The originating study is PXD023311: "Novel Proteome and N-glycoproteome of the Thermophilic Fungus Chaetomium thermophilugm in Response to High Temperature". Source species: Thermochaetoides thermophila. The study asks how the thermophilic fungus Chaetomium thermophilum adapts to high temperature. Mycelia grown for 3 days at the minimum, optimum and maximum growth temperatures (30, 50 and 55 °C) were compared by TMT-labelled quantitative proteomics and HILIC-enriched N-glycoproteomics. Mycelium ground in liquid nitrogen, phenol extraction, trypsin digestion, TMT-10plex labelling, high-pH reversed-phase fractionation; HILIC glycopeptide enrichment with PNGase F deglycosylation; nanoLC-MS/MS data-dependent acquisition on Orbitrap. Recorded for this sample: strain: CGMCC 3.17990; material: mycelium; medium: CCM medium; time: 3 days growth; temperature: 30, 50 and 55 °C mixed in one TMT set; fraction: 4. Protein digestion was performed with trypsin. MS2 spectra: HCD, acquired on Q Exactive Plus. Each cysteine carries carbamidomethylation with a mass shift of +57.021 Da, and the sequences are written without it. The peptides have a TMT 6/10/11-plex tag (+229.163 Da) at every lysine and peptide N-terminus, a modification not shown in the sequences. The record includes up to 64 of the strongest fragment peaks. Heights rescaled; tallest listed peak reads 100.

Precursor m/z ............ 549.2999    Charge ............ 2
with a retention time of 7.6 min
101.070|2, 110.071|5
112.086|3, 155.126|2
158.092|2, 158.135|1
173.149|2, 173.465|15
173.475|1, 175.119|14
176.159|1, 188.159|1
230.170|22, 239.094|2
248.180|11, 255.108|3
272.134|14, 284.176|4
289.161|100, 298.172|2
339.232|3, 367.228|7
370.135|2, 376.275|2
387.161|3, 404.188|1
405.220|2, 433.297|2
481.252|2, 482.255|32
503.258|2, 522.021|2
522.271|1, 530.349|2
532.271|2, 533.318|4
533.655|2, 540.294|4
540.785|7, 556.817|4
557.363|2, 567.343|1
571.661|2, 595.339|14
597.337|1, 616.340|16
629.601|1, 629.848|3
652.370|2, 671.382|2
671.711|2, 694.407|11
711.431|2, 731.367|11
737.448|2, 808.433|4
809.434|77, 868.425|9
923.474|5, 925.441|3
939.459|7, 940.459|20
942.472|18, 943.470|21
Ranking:
1) HN[Deamidated]IVDNR (near certain, 99%)
Modifications: deamidation on N2 | Formula: C43[13C]4H77N14[15N]O15 | Share of listed intensity explained: 67% | Cleavages seen: 6 of 6 | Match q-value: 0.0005 | From protein: Septin-like protein (CTHT_0032480, G0S572) | Taxon: Chaetomium thermophilum | Measured neutral mass: 1096.585 Da | Order not fixed by the main ion series: none
Identified fragments: 289.161 is y2; 809.434 is b5; 482.255 is b2; 230.170 is cleaved tag; 616.340 is y5; 272.134 is y2-NH3; 595.339 is b3; 175.119 is y1; 731.367 is y6; 694.407 is b4; 540.785 is p-NH3++; 367.228 is b1; 923.474 is b6; 110.071 is imm H; 540.294 is p-H2O++; 339.232 is a1; 387.161 is y3-NH3; 112.086 is imm R-NH3; 503.258 is y4; 158.092 is y1-NH3; 405.220 is b5++; 567.343 is a3; 404.188 is y3